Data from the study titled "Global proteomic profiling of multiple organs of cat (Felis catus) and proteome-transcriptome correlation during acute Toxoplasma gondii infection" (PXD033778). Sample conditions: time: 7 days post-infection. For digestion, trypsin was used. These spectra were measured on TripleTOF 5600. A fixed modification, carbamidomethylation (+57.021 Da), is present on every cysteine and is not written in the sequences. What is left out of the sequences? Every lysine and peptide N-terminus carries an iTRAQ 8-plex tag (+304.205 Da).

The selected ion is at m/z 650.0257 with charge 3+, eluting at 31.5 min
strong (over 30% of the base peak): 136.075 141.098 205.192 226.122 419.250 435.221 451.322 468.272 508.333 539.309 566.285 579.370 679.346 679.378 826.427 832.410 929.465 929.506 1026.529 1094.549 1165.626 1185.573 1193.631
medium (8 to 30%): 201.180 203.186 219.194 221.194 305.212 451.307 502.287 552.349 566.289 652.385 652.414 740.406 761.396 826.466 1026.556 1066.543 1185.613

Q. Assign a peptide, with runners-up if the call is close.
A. NM(+15.99)LFSGTNIAAGK
Match probability: 99%
Next best: none

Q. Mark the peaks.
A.
| m/z | ion |
|---|---|
| 419.250 | b1 |
| 451.322 | y1 |
| 502.287 | b2-64 |
| 508.333 | y2 |
| 566.289 | b2 |
| 579.370 | y3 |
| 679.378 | b3 |
| 826.427 | b4 |
| 1185.573 | b8 |

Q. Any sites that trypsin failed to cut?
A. The peptide contains none.